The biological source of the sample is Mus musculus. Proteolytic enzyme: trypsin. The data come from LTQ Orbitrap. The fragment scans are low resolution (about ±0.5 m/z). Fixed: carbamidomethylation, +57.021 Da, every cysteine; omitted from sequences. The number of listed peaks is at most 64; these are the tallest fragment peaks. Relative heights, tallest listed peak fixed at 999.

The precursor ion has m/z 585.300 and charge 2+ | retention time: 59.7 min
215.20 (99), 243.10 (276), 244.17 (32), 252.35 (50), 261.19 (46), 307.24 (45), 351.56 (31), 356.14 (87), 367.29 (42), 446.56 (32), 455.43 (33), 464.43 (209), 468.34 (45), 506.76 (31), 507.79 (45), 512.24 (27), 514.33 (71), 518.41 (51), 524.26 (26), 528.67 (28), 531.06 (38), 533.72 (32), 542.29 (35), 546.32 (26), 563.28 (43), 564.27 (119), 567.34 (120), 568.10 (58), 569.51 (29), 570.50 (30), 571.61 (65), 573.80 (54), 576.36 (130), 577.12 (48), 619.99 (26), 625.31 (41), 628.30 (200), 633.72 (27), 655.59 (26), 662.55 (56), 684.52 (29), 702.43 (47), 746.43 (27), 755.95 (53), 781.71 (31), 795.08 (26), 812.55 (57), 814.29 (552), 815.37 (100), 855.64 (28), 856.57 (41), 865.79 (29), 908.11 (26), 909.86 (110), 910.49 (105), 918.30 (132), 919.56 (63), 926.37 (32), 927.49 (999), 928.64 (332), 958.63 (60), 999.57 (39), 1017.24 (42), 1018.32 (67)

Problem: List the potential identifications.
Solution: LELWCTDVK(+6)
Posterior probability: 99%
Not ruled out: none in contention

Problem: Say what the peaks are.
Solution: 367.29 [y3] | 628.30 [y5] | 814.29 [y6] | 927.49 [y7] | 464.43 [y7^2] | 528.67 [y8^2] | 243.10 [b2] | 356.14 [b3] | 542.29 [b4] | 918.30 [b7] | 910.49 [y7-NH3] | 524.26 [b4-H2O] | 215.20 [a2] | 576.36 [parent-H2O^2] | 815.37 [y6+i] | 928.64 [y7+i]

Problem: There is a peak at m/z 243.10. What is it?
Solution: What appears at m/z 243.10 is b2, namely the first 2 residues (LE), charge 1+.

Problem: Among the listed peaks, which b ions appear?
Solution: b2, b3, b4 and b7.